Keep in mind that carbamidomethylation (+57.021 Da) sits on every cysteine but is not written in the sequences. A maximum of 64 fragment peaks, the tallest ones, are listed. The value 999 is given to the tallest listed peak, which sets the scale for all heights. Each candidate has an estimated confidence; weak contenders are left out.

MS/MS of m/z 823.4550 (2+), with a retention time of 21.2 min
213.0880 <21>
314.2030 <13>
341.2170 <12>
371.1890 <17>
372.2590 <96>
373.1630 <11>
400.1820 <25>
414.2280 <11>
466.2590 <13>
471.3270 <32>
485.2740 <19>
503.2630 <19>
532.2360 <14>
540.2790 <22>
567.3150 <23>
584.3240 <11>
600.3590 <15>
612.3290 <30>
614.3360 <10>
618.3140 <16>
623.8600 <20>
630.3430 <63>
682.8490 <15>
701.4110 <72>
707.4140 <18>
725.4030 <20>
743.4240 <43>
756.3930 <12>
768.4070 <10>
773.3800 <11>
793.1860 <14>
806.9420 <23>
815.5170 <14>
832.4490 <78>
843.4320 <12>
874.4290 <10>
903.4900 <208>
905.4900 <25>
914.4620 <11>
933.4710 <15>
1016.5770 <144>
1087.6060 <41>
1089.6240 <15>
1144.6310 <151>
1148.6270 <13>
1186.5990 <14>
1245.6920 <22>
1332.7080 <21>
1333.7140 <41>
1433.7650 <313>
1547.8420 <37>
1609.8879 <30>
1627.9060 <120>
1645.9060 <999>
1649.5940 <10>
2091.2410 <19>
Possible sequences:
1. VITSTGAIAMTEVPKK (prob. 0.99)
Elemental formula: C72H128N18O23S
Precursor error: -10.1 ppm
Intensity explained: 76%
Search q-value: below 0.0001
Protein's organism: Periconia digitata
Neutral mass: 1644.895 Da
Order not shown by the fragments: V1-I2, P14-K16
Annotation: 314.2030 (b3+) | 372.2590 (y3+) | 471.3270 (y4+) | 600.3590 (y5+) | 612.3290 (b7-H2O+) | 614.3360 (y12-H2O++) | 630.3430 (b7+) | 701.4110 (y6+) | 725.4030 (b8-H2O+) | 743.4240 (b8+) | 832.4490 (y7+) | 903.4900 (y8+) | 1016.5770 (y9+) | 1087.6060 (y10+) | 1144.6310 (y11+) | 1245.6920 (y12+) | 1332.7080 (y13+) | 1433.7650 (y14+) | 1645.9060 (parent+)

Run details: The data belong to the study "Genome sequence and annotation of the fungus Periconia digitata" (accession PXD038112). Derived from Periconia digitata. Sample conditions: strain: Y3 (CNCM I-4278); material: mycelium. The proteins were cleaved with trypsin. Mass spectrometer: timsTOF Pro.